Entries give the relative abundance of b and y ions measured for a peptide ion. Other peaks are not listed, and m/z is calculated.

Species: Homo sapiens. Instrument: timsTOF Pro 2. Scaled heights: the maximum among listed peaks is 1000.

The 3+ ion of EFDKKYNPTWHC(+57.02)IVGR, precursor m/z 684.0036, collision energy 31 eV
331.209  917 y3+
371.195  426 y6++
444.293  287 y4+
464.235  463 y7++
511.751  241 b8++
514.758  565 y8++
520.240  491 b4+
562.275  102 b9++
563.285  1000 y9++
604.324  481 y5+
620.306  278 y10++
648.335  204 b5+
655.314  204 b10++
701.838  611 y11++
723.844  231 b11++
741.382  231 y6+
765.885  194 y12++
811.398  537 b6+
887.446  806 y14++
925.441  481 b7+
927.462  111 y7+
1123.542  93 b9+
1125.562  93 y9+
1239.605  213 y10+
1309.621  185 b10+

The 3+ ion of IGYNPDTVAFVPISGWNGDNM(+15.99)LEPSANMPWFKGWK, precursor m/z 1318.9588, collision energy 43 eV
448.219  569 b4+
665.377  369 y5+
860.415  892 b8+
931.452  492 b9+
1078.520  646 b10+
1079.550  1000 y8+
1177.589  400 b11+
1387.726  154 b13+
1389.644  539 y24++
1512.712  323 y26++
1548.231  400 y27++

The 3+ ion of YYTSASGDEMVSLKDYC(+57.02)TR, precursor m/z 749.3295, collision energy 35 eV
300.134  634 y4++
327.134  642 b2+
428.182  358 b3+
436.197  333 y3+
478.237  260 y7++
515.214  333 b4+
521.753  878 y8++
571.287  772 y9++
599.261  268 y4+
636.807  350 y10++
673.283  285 b6+
701.329  333 y11++
714.288  171 y5+
758.842  390 y12++
787.353  268 y13++
830.869  195 y14++
842.383  780 y6+
866.387  471 y15++
909.904  1000 y16++
955.467  358 y7+
960.427  878 y17++
1041.959  374 y18++
1042.499  350 y8+
1141.567  512 y9+
1272.608  333 y10+
1401.650  106 y11+
1573.698  98 y13+

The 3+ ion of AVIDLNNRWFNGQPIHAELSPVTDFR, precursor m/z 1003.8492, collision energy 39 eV
322.187  391 y2+
615.325  356 b10++
636.323  621 y11++
637.330  115 y5+
692.865  414 y12++
734.383  644 y6+
740.394  138 b7+
741.391  747 y13++
805.420  862 y14++
821.415  276 y7+
869.955  310 b15++
938.484  483 b16++
974.003  747 b17++
1038.524  540 b18++
1063.542  529 y9+
1095.066  632 b19++
1134.579  115 y10+
1135.577  483 y19++
1138.582  276 b20++
1229.643  483 b10+
1271.638  483 y11+
1343.686  299 b11+
1344.680  1000 b24++
1666.855  115 y15+

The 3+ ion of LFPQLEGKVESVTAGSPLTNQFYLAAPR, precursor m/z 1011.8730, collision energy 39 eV
272.172  780 y2+
343.209  475 y3+
414.246  508 y4+
486.271  169 b4+
690.393  390 y6+
695.878  1000 y12++
837.462  966 y7+
1011.518  898 y19++
1079.563  203 y9+
1153.611  508 y22++
1180.611  441 y10+
1293.695  813 y11+
1327.726  407 b12+
1381.724  356 b26++
1643.864  237 b16+

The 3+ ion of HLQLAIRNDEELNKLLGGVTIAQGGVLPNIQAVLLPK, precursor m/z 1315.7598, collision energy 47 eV
569.402  535 y5+
1164.655  954 b21++
1304.830  233 y12+
1361.851  302 y13+
1370.759  233 b26++
1427.301  326 b27++
1442.847  279 y28++
1617.969  1000 y16+

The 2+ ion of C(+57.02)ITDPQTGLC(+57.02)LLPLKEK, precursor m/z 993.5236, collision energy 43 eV
274.122  405 b2+
276.155  274 y2+
375.170  786 b3+
404.250  440 y3+
490.197  952 b4+
587.249  1000 b5+
614.387  595 y5+
715.308  345 b6+
727.471  262 y6+
873.377  131 b8+
986.461  548 b9+
1000.586  440 y8+
1146.492  131 b10+
1170.692  631 y10+
1259.576  536 b11+
1271.739  405 y11+
1372.660  583 b12+
1399.798  119 y12+
1469.713  488 b13+
1496.850  667 y13+